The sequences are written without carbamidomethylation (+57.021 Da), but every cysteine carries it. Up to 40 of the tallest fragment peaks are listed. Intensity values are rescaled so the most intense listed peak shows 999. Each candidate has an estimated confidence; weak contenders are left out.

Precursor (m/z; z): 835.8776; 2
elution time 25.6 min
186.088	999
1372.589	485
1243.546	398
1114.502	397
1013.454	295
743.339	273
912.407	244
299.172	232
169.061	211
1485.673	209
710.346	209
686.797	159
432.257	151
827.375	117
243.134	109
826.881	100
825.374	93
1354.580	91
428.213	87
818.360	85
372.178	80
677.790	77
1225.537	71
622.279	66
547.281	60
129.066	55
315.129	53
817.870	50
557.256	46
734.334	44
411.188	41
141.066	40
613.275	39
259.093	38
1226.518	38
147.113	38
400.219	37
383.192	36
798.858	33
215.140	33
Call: GQIEETTSDYDREK
Est. probability: 99%
Not ruled out: none
Elemental formula: C68H107N19O30
Precursor error: -1.5 ppm
Share of listed intensity explained: 93%
Bond coverage: 11 of 13
Observed mass: 1669.741 Da
Residues whose order the peaks leave open: G1-Q2, R12-E13
Interpreted peaks: [(147.113, "y1"), (169.061, "b2-17"), (186.088, "b2"), (215.140, "IE-28 internal"), (243.134, "IE internal"), (259.093, "EE internal"), (299.172, "b3"), (372.178, "IEE internal"), (400.219, "a4"), (411.188, "b4-17"), (428.213, "b4"), (432.257, "y3"), (547.281, "y4"), (557.256, "b5"), (613.275, "y10-18^2"), (622.279, "y10^2"), (677.790, "y11-18^2"), (686.797, "y11^2"), (710.346, "y5"), (734.334, "y12-18^2"), (743.339, "y12^2"), (798.858, "y13-17^2"), (825.374, "y6"), (826.881, "precursor-18^2"), (912.407, "y7"), (1013.454, "y8"), (1114.502, "y9"), (1225.537, "y10-18"), (1226.518, "y10-17"), (1243.546, "y10"), (1354.580, "y11-18"), (1372.589, "y11"), (1485.673, "y12")]

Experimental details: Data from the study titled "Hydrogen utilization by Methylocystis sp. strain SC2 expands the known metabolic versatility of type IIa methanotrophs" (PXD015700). organism=Methylocystis hydrogenophila. The sample: strain: SC2; material: cells. Digestion of the proteins employed trypsin. What were the spectra measured on? Q Exactive.